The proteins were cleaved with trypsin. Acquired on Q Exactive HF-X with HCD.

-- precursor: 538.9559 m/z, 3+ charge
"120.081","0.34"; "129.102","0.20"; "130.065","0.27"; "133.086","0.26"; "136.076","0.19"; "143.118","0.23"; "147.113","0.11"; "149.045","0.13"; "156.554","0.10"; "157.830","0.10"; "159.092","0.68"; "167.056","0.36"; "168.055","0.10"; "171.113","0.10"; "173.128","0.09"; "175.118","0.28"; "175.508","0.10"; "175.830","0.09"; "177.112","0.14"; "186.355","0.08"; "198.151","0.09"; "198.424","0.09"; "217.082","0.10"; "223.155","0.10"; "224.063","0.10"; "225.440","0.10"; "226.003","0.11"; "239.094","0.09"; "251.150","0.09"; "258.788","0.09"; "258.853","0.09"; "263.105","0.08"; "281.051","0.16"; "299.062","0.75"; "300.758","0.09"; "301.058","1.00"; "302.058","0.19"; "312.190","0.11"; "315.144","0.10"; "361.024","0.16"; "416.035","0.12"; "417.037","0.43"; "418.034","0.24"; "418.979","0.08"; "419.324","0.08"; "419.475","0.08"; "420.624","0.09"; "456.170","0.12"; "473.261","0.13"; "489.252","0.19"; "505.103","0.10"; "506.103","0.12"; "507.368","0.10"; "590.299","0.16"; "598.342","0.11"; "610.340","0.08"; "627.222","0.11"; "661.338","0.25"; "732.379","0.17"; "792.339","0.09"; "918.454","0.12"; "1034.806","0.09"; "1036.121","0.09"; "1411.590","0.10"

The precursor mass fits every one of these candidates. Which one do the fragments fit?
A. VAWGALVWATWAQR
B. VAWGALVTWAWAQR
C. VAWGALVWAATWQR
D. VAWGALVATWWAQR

Option C. Matched b and y ions: 6 for A, 4 for B, 8 for C and 4 for D.

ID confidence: near certain
Fragment matches:
159.09,Imm-W
175.12,y1
661.34,y5
143.12,a2
489.25,y3
732.38,y6
590.30,y4
918.45,y7
598.34,b6
315.14,internal AWG
171.11,b2